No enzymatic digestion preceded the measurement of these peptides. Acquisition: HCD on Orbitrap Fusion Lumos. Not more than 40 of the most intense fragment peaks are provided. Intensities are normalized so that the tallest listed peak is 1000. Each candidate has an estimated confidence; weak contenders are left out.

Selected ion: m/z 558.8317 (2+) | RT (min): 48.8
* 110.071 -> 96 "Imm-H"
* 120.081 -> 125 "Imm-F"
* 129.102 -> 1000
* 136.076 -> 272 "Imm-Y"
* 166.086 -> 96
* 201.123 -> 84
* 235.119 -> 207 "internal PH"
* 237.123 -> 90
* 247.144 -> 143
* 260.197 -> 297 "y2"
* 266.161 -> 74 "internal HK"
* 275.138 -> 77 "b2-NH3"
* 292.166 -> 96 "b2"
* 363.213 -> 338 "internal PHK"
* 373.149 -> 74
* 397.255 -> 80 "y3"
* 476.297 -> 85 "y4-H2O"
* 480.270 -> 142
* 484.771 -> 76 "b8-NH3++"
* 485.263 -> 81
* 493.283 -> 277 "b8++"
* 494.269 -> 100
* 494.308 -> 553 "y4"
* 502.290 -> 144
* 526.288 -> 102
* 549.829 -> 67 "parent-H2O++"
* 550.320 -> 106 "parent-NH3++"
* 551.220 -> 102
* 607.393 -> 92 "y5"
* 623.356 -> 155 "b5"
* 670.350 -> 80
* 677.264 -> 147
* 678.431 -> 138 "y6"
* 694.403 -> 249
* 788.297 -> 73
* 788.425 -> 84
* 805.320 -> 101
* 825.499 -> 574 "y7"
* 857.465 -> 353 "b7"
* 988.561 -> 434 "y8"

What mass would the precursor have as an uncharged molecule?
It comes to 1115.649 Da, via (m/z − 1.00728) × 2.

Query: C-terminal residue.
Leucine or isoleucine, i.e. L/I.

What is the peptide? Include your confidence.
1. KYFALPHKI: very strong, 99%

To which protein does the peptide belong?
Terminal uridylyltransferase 7 (TUT7, Q5VYS8), residues 627 to 635.

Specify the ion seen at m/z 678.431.
m/z 678.431 = y6; the last 6 residues (ALPHKI), charge 1+.

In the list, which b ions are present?
b2, b5, b7 and b8.